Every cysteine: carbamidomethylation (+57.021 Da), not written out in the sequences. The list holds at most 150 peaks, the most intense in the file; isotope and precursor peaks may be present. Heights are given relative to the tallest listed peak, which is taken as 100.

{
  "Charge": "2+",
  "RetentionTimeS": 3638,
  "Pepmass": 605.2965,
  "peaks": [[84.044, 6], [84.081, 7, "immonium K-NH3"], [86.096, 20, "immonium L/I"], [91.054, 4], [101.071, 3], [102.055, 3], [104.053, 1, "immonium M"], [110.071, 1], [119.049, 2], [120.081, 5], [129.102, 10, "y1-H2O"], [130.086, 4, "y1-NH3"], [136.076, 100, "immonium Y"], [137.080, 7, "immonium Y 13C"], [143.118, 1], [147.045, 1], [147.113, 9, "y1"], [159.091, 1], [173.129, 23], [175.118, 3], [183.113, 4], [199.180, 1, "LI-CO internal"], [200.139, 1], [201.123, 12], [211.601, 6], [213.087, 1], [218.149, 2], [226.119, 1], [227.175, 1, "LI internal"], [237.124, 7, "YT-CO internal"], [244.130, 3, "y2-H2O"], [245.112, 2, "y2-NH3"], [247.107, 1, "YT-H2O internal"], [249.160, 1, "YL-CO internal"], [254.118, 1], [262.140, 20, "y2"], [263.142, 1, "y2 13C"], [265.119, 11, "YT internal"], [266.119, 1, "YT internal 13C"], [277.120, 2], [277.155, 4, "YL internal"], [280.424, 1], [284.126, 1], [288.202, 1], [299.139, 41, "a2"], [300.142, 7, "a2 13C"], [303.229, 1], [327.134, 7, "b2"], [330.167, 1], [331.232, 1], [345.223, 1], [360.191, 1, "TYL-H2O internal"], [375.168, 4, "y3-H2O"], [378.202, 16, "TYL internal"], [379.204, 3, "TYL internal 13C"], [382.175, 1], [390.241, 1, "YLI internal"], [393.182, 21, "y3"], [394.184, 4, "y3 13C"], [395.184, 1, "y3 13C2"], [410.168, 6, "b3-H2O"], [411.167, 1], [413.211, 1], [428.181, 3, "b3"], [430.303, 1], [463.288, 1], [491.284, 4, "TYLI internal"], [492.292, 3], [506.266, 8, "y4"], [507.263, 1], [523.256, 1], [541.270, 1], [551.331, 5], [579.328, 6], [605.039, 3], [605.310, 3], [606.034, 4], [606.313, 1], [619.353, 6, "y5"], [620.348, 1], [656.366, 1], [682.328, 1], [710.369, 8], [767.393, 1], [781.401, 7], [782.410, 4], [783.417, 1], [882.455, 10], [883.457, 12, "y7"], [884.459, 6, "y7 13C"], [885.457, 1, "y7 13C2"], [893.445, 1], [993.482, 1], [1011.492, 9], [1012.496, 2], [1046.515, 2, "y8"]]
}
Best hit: YYTYLIMN[Deamidated]K (very high)
Mods: deamidation on N8; Formula: C58H84N10O16S; Calculated monoisotopic mass: 1208.5787 Da; Precursor neutral mass: 1208.578 Da

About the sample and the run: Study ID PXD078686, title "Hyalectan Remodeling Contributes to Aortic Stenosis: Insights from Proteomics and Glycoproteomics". Origin (species): Homo sapiens. The sample: material: aortic valve leaflet; extract: 4 M guanidine hydrochloride extract (core matrisome), deglycosylated. Cleaved with trypsin. MS/MS on Q Exactive HF, fragmentation by HCD.